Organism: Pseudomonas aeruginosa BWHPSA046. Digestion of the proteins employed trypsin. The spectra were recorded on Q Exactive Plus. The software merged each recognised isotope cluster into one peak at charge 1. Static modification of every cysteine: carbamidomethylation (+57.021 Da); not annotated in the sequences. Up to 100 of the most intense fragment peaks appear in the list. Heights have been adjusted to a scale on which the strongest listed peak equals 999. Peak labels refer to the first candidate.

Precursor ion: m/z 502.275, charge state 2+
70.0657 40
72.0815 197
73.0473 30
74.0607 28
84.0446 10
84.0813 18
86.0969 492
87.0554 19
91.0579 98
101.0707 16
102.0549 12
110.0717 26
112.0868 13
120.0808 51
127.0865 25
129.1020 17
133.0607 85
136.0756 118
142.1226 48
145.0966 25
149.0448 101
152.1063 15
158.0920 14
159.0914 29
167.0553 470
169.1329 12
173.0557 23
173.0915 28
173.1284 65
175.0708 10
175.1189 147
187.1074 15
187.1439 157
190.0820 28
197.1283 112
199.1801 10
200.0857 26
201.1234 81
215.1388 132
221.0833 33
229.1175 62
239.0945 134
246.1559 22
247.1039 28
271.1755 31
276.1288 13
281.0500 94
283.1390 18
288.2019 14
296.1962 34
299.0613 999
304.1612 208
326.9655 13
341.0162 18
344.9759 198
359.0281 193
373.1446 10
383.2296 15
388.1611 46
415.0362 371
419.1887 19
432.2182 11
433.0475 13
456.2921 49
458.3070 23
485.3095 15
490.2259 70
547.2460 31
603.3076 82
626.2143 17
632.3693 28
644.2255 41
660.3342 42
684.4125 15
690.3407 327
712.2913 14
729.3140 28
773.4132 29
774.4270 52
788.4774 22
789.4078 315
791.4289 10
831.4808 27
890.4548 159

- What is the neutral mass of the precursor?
  1002.535 Da, found by subtracting 1.00728 from the m/z and multiplying the difference by 2.

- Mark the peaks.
  175.1189 y1 +R, 304.1612 y2 +E, 419.1887 y3 +D, 490.2259 y4 +A, 603.3076 y5 +L, 690.3407 y6 +S, 789.4078 y7 +V, 890.4548 y8 +T, 215.1388 b2 +IT, 158.0920 y1-NH3, 197.1283 b2-H2O, 296.1962 b3-H2O, 383.2296 b4-H2O, 187.1439 a2, 72.0815 Imm-V, 74.0607 Imm-T, 84.0446 Imm-E-H2O, 86.0969 Imm-L/I, 102.0549 Imm-E, 112.0868 Imm-R-NH3

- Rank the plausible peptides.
  ITVSLADER (99%)